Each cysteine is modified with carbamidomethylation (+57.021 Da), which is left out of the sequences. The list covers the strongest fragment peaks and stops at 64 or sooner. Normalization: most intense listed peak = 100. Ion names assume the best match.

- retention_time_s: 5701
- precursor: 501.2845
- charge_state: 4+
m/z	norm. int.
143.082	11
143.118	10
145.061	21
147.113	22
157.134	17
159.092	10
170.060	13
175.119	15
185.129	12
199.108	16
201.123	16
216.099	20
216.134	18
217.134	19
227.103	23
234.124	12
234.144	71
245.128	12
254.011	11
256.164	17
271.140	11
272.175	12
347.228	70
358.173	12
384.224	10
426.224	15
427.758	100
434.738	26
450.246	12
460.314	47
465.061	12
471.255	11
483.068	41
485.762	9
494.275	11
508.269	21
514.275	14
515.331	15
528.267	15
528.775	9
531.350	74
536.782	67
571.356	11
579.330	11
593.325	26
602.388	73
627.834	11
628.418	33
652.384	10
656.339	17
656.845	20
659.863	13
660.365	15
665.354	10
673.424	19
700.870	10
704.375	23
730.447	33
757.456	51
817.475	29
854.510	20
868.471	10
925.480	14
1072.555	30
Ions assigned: y5 (531.350); y6 (602.388); y2 (234.144); y3 (347.228); b9^2+ (536.782); y4 (460.314); y8 (730.447); b9 (1072.555); y9 (817.475); b7^2+ (434.738); b10^2+ (593.325); y1 (147.113); int SG (145.061); b8^2+ (508.269); b12-NH3^2+ (656.845); int SGA (216.099); y7 (673.424); y2-H2O (216.134); int AI-CO (157.134); int AAI (256.164); int LS (201.123); b7-NH3^2+ (426.224); b9-NH3^2+ (528.267); int AI (185.129); int GAAA (271.140); int AA (143.082); b11-H2O^2+ (627.834); b13^2+ (700.870); b12^2+ (665.354); b7 (868.471)
Suggested sequence: KLHFVENFGLSGAAAIISK
Conf.: very high
Next best: n/a
Modifications: none | Molecular formula: C93H148N24O25 | Theoretical neutral mass: 2001.1047 Da | Precursor mass error: +2.1 ppm | Matched intensity: 57% | Cleavages seen: 12 of 18 | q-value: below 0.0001 | Neutral mass: 2001.109 Da

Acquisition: This one is from Nematostella vectensis. The proteins underwent trypsin digestion. These are HCD spectra acquired on Q Exactive.